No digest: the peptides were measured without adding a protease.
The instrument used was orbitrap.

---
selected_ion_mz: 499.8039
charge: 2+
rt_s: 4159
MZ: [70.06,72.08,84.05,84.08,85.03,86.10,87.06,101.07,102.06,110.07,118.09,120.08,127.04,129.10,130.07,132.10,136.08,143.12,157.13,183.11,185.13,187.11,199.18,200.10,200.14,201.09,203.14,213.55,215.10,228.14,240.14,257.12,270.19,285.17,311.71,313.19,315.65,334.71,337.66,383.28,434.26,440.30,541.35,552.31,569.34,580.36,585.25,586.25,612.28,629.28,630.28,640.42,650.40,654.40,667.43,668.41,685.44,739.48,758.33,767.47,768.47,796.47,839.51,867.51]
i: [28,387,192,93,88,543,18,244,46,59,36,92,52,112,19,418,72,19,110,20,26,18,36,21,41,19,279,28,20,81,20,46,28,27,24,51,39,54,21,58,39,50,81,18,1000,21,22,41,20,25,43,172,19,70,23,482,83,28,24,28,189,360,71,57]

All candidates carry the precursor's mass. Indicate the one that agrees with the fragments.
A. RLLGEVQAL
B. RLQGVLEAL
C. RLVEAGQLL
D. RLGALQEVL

The answer is A.

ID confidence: 99%
Ions assigned: 72.08 (V immonium), 84.05 (E-H2O immonium), 86.10 (L/I immonium), 101.07 (Q immonium), 102.06 (E immonium), 132.10 (y1), 185.13 (y2-H2O), 200.10 (int(QA)), 200.14 (int(VQ-CO)), 203.14 (y2), 228.14 (int(VQ)), 270.19 (b2), 285.17 (b5++), 313.19 (y3-H2O), 334.71 (b6++), 383.28 (b3), 434.26 (b8++), 440.30 (b4), 541.35 (a5), 552.31 (b5-NH3), 569.34 (b5), 640.42 (a6), 650.40 (b6-H2O), 668.41 (b6), 768.47 (a7), 796.47 (b7), 839.51 (a8), 867.51 (b8)